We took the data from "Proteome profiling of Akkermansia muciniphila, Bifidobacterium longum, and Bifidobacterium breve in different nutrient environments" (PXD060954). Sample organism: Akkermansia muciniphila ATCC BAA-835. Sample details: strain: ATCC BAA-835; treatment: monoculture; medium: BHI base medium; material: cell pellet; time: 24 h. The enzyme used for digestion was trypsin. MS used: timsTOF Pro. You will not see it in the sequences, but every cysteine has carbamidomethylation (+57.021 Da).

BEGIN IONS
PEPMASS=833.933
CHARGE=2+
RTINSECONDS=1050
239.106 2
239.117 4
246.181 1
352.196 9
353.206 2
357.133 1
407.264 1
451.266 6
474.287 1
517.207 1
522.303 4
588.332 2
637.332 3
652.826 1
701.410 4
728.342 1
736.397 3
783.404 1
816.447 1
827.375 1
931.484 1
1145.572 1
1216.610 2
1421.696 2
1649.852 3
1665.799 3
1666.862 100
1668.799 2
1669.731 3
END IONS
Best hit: THLVADVDDINIDVK - 99%
Modified residues: none
Elemental formula: C72H119N19O26
Matched intensity: 87%
Backbone bonds with an ion: 12 of 14
Measured neutral mass: 1665.851 Da
Stretches of unproven order: I12-D13, V14-K15
What each peak is: [(1666.86, "precursor"), (352.20, "b3"), (451.27, "b4"), (522.30, "b5"), (239.12, "b2"), (701.41, "y6"), (637.33, "b6"), (736.40, "b7"), (588.33, "y5"), (1216.61, "y11"), (1421.70, "b13"), (816.45, "y7"), (1145.57, "y10"), (474.29, "y4"), (931.48, "y8"), (246.18, "y2"), (783.40, "y14 2+")]